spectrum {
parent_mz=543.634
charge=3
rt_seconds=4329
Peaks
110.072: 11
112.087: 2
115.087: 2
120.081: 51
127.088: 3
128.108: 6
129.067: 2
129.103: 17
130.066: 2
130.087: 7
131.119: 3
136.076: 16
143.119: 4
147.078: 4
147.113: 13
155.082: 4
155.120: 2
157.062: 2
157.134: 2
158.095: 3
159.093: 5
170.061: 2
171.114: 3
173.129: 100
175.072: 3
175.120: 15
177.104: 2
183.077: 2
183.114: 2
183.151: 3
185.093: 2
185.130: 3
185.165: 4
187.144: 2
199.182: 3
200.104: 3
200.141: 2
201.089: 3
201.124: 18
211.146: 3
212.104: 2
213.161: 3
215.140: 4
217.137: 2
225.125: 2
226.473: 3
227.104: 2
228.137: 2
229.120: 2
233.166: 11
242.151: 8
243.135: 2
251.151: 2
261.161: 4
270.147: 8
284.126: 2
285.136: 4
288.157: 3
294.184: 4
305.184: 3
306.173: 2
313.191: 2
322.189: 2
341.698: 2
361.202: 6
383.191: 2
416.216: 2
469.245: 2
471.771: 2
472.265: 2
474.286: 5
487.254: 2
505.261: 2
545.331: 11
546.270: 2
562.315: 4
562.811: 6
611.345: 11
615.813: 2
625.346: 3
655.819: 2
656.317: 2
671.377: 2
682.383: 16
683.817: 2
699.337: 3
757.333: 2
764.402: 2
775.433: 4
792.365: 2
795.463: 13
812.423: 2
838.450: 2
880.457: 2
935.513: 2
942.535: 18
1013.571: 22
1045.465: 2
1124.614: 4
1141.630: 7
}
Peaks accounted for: Imm-H at 110.072 | Imm-R-NH3 at 112.087 | Imm-F at 120.081 | internal SS-CO at 147.078 | internal SS-H2O at 157.062 | internal LA-CO at 157.134 | y1-NH3 at 158.095 | Imm-W at 159.093 | a2 at 173.129 | internal SS at 175.072 | y1 at 175.120 | b2-H2O at 183.114 | internal LA at 185.130 | internal QA at 200.104 | b2 at 201.124 | internal FL-CO at 233.166 | internal LQ at 242.151 | internal HL at 251.151 | internal FL at 261.161 | b3-H2O at 270.147 | b3 at 288.157 | y4++ at 306.173 | internal LQA at 313.191 | internal LAH at 322.189 | y5++ at 341.698 | y2 at 361.202 | internal SSLQ at 416.216 | y7++ at 471.771 | y3 at 474.286 | y9-NH3++ at 562.811 | y4 at 611.345 | y11++ at 671.377 | y5 at 682.383 | y6 at 795.463 | y7 at 942.535 | y8 at 1013.571 | y9-NH3 at 1124.614 | y9 at 1141.630
Top candidate: SISSLQAFLAHLWR
Assignment confidence: confident
Modifications: none
Elemental formula: C76H117N21O19
Calculated mass: 1627.8835 Da
Explained intensity: 65%
Bond coverage: 11 of 13
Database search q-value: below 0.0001
Measured neutral mass: 1627.880 Da

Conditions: Protease: trypsin. MS2 fragmentation method: HCD.